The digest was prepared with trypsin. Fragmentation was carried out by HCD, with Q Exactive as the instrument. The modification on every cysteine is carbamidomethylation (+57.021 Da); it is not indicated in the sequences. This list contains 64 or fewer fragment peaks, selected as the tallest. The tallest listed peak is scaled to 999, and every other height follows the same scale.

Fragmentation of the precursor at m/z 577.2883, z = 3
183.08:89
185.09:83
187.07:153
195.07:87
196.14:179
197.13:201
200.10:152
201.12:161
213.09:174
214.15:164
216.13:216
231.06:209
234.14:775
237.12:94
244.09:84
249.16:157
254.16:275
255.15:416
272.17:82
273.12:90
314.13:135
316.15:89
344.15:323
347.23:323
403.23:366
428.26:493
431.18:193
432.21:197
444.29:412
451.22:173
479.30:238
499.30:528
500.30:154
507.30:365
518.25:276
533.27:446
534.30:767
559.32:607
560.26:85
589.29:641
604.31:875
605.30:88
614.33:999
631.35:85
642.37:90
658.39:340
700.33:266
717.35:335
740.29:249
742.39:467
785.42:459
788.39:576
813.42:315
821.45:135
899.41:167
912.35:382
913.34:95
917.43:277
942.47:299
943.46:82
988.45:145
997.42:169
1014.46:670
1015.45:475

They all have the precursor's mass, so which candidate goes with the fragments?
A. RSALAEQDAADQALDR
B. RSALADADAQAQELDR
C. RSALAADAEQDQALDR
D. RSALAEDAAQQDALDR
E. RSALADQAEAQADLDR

(E)

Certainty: 99%
What each peak is: [(273.12, "y2-NH3"), (344.15, "int(DLD)"), (403.23, "y3"), (428.26, "b4"), (499.30, "b5"), (518.25, "y4"), (589.29, "y5"), (614.33, "b6"), (700.33, "y6-NH3"), (717.35, "y6"), (742.39, "b7"), (788.39, "y7"), (813.42, "b8"), (899.41, "y8-H2O"), (917.43, "y8"), (942.47, "b9"), (988.45, "y9")]